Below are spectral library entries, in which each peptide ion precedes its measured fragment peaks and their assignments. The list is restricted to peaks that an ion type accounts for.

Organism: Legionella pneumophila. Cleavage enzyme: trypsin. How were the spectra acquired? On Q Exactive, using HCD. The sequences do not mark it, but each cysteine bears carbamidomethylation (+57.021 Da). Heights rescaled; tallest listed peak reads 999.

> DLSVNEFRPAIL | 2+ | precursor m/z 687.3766
120.081 ... 165 = imm F, 132.102 ... 127 = y_1, 141.102 ... 68 = PA-CO internal, 157.134 ... 38 = AI-CO internal, 159.113 ... 208 = SV-CO internal, 169.097 ... 178 = PA internal,
185.128 ... 49 = AI internal, 187.108 ... 128 = SV internal, 201.123 ... 974 = a_2, 227.175 ... 67 = y_2-H2O, 229.118 ... 547 = b_2, 244.093 ... 61 = NE internal,
245.186 ... 109 = y_2, 282.181 ... 130 = PAI internal, 298.140 ... 620 = b_3-H2O, 316.150 ... 331 = b_3, 397.208 ... 161 = b_4-H2O, 413.276 ... 121 = y_4,
547.262 ... 48 = NEFR internal, 569.377 ... 166 = y_5, 716.445 ... 430 = y_6, 845.488 ... 246 = y_7, 942.503 ... 54 = y_8-NH3, 959.531 ... 999 = y_8,
961.474 ... 157 = b_8, 1058.599 ... 242 = y_9, 1129.561 ... 102 = b_10, 1145.631 ... 360 = y_10
Estimated probability: 99%